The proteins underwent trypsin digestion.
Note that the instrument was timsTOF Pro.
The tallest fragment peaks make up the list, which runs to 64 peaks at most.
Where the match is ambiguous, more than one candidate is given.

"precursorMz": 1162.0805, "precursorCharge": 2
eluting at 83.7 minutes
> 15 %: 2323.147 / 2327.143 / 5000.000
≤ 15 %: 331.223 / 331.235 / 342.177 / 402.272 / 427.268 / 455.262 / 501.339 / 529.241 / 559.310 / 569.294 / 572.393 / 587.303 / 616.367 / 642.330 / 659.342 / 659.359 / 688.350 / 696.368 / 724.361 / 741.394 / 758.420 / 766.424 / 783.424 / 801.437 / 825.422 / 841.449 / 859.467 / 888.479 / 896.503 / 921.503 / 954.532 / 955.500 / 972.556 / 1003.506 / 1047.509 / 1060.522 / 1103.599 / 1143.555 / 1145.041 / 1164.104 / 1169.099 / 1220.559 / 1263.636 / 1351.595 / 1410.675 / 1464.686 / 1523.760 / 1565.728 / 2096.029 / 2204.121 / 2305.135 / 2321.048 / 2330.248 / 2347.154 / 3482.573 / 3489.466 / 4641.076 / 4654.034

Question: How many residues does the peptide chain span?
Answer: Peptide length = 22 residues.

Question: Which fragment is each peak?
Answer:
precursor 2323.147
y(11) 1060.522
b(7) 758.420
b(9)-H2O 954.532
b(7)-NH3 741.394
y(12) 1220.559
y(13) 1351.595
b(8)-H2O 841.449
y(15) 1565.728
y(9) 888.479
b(10) 1103.599
b(11) 1263.636
y(3) 331.235
b(9) 972.556
b(8) 859.467
a(4) 427.268
b(4) 455.262
y(20) 2096.029
b(6) 659.359
y(14) 1464.686
y(4) 402.272
y(5) 501.339
b(3) 342.177
b(6)-NH3 642.330
y(10) 1003.506
y(6) 616.367

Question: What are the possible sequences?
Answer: {"LNNLGFVTLMC(+57.02)GDGTNDVAALK": "high"}

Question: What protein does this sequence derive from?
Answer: Cation-transporting ATPase 13A1 (EDS130_LOCUS30428, A0A813XHE5, Adineta ricciae), residues 823 to 844; the same sequence is also encoded elsewhere (other genes: 7).

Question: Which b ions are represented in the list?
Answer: b3, b4, b6, b7, b8, b9, b10 and b11.